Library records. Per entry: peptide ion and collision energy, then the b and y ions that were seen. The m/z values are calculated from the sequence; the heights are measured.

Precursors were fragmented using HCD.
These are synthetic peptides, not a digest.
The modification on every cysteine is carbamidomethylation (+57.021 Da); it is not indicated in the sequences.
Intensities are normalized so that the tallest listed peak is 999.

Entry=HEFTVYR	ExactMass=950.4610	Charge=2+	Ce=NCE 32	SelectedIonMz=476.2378
peak m/z int Ion
1 175.1190 210 y1
2 267.1088 490 b2
3 338.1823 60 y2
4 414.1772 30 b3
5 437.2507 60 y3
6 515.2249 20 b4
7 538.2984 190 y4
8 614.2933 30 b5
9 685.3668 939 y5
10 814.4094 999 y6
$$$$

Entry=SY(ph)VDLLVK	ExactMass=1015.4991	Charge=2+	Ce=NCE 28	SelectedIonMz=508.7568
peak m/z int Ion
1 147.1128 440 y1
2 246.1812 340 y2
3 331.0690 939 b2
4 359.2653 180 y3
5 430.1374 150 b3
6 472.3493 250 y4
7 545.1643 290 b4
8 587.3763 400 y5
9 658.2484 280 b5
10 686.4447 999 y6
11 771.3325 120 b6
12 870.4009 20 b7
13 929.4744 280 y7
$$$$

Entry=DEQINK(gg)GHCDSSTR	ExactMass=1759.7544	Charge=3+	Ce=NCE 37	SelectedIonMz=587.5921
peak m/z int Ion
1 175.1190 190 y1
2 245.0768 679 b2
3 276.1666 60 y2
4 363.1478 30 y6++
5 363.1987 100 y3
6 373.1354 450 b3
7 431.6772 280 y7++
8 450.2307 699 y4
9 460.1880 410 y8++
10 486.2195 40 b4
11 565.2576 400 y5
12 581.2569 759 y9++
13 638.2784 969 y10++
14 694.8204 569 y11++
15 725.2883 929 y6
16 758.8497 50 y12++
17 862.3472 390 y7
18 919.3687 999 y8
19 1161.5066 90 y9
20 1275.5494 80 y10
$$$$

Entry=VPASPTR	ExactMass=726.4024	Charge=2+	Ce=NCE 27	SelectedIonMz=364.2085
peak m/z int Ion
1 175.1190 30 y1
2 197.1284 60 b2
3 314.6743 999 y6++
4 373.2194 110 y3
5 460.2514 350 y4
6 531.2885 509 y5
7 628.3413 270 y6
$$$$

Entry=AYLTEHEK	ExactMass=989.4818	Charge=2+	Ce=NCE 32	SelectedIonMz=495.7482
peak m/z int Ion
1 147.1128 92 y1
2 235.1077 482 b2
3 276.1554 57 y2
4 348.1918 23 b3
5 378.6980 149 y6++
6 413.2143 287 y3
7 449.2395 11 b4
8 460.2296 103 y7++
9 542.2569 149 y4
10 643.3046 769 y5
11 756.3887 999 y6
12 919.4520 92 y7
$$$$

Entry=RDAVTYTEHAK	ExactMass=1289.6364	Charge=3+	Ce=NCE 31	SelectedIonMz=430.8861
peak m/z int Ion
1 147.1128 200 y1
2 218.1499 100 y2
3 272.1353 120 b2
4 293.1532 90 y5++
5 343.1725 699 b3
6 355.2088 300 y3
7 374.6848 80 y6++
8 404.2034 30 b7++
9 425.2087 140 y7++
10 442.2408 999 b4
11 484.2514 210 y4
12 537.2542 40 b9++
13 543.2885 579 b5
14 572.7727 30 b10++
15 585.2991 809 y5
16 706.3519 100 b6
17 748.3624 440 y6
18 849.4101 190 y7
$$$$

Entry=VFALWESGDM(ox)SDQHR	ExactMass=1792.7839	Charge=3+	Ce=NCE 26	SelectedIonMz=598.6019
peak m/z int Ion
1 175.1190 70 y1
2 247.1441 480 b2
3 312.1779 40 y2
4 318.1812 420 b3
5 395.1690 30 y6++
6 431.2653 40 b4
7 440.2365 60 y3
8 481.1932 30 y8++
9 524.7093 230 y9++
10 555.2634 40 y4
11 589.2305 260 y10++
12 642.2954 50 y5
13 682.2702 959 y11++
14 738.8123 450 y12++
15 774.3308 999 y13++
16 789.3308 60 y6
17 847.8650 240 y14++
18 904.3577 30 y7
19 961.3792 100 y8
20 1048.4113 210 y9
21 1177.4539 120 y10
22 1363.5332 20 y11
$$$$

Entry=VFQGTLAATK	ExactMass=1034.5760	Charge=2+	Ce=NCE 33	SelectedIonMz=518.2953
peak m/z int Ion
1 147.1128 130 y1
2 247.1441 280 b2
3 248.1605 190 y2
4 319.1976 260 y3
5 375.2027 40 b3
6 390.2347 340 y4
7 395.2269 40 y8++
8 468.7611 70 y9++
9 503.3188 130 y5
10 604.3665 120 y6
11 661.3879 999 y7
12 789.4465 609 y8
13 936.5149 190 y9
$$$$

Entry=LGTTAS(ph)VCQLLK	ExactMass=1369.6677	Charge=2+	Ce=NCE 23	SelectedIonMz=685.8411
peak m/z int Ion
1 147.1128 729 y1
2 260.1969 430 y2
3 272.1605 350 b3
4 373.2082 160 b4
5 373.2809 230 y3
6 444.2453 260 b5
7 501.3395 240 y4
8 550.2645 480 y9++
9 600.7883 919 y10++
10 629.2991 300 y11++
11 661.3702 939 y5
12 760.4386 270 y6
13 870.3427 110 b8
14 927.4370 999 y7
15 998.4741 639 y8
16 1099.5217 440 y9
17 1111.4854 270 b10
18 1224.5695 350 b11
$$$$

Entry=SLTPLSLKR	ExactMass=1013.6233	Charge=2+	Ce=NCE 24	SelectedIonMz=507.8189
peak m/z int Ion
1 175.1190 30 y1
2 201.1234 390 b2
3 302.1711 340 b3
4 303.2139 10 y2
5 357.2371 749 y6++
6 407.7609 769 y7++
7 416.2980 20 y3
8 464.3029 10 y8++
9 503.3300 80 y4
10 616.4141 40 y5
11 713.4669 999 y6
12 814.5145 290 y7
$$$$

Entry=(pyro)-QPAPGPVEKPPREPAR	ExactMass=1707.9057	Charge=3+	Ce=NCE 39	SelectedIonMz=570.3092
peak m/z int Ion
1 175.1190 170 y1
2 209.0921 110 b2
3 343.2088 180 y3
4 363.2063 20 y6++
5 377.1819 30 b4
6 411.7327 280 y7++
7 434.2034 30 b5
8 472.2514 30 y4
9 475.7802 380 y8++
10 540.3015 380 y9++
11 589.8356 250 y10++
12 628.3525 20 y5
13 638.3621 589 y11++
14 666.8727 999 y12++
15 715.3992 390 y13++
16 725.4053 20 y6
17 750.9177 140 y14++
18 822.4581 80 y7
19 950.5530 20 y8
20 1079.5956 10 y9
$$$$

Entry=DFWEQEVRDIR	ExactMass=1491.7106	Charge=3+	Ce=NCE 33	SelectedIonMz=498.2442
peak m/z int Ion
1 175.1190 90 y1
2 263.1026 50 b2
3 288.2030 999 y2
4 329.7034 70 y5++
5 394.2247 20 y6++
6 403.2299 10 y3
7 458.2540 140 y7++
8 522.7753 370 y8++
9 615.8149 769 y9++
$$$$